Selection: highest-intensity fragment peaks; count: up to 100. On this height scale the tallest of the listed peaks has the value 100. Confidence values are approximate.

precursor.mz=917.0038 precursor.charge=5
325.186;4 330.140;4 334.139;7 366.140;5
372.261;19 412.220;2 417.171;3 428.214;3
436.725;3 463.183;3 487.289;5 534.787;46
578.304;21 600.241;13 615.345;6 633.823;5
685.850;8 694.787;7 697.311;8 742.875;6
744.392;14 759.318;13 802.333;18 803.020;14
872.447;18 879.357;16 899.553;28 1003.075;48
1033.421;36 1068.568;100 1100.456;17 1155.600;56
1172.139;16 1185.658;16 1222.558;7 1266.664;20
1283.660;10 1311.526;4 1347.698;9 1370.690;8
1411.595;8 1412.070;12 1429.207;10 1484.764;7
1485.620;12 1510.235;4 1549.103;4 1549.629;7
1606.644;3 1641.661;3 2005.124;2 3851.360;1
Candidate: GEFEHSETREGETQSGTFEHESQSDFQNSQSPVQEQDKPK
Confidence in the match: 0.90
Alternatives: none close
Mass error: -1.0 ppm
Intensity explained: 57%
Bond coverage: 16 of 39
From protein: RNA binding motif protein 6 (Rbm6, S4R1W5)
Taxon: Mus musculus
Neutral mass: 4579.983 Da
Ions assigned:
325.186 PVQ internal
330.140 QNS internal
334.139 b3
372.261 y3
412.220 QSPV internal
417.171 NSQS internal
428.214 y7-NH3²⁺
436.725 y7²⁺
463.183 b4
487.289 y4
534.787 y9²⁺
578.304 y10²⁺
600.241 b5
615.345 y5
633.823 y11-NH3²⁺
685.850 y12²⁺
694.787 b12²⁺
697.311 PVQEQD internal
742.875 y13²⁺
744.392 y6
759.318 b20³⁺
802.333 b21³⁺
872.447 y7
1068.568 y9
1155.600 y10
1283.660 y11
1370.690 y12

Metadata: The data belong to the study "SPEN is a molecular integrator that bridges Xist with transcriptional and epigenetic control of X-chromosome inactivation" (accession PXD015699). The sample under study is from Mus musculus. Experimental condition: material: nuclear extract; extract: GFP-trap immunoprecipitate. Proteins were proteolysed with trypsin. Fragmentation was carried out by HCD, with Q Exactive HF-X as the instrument.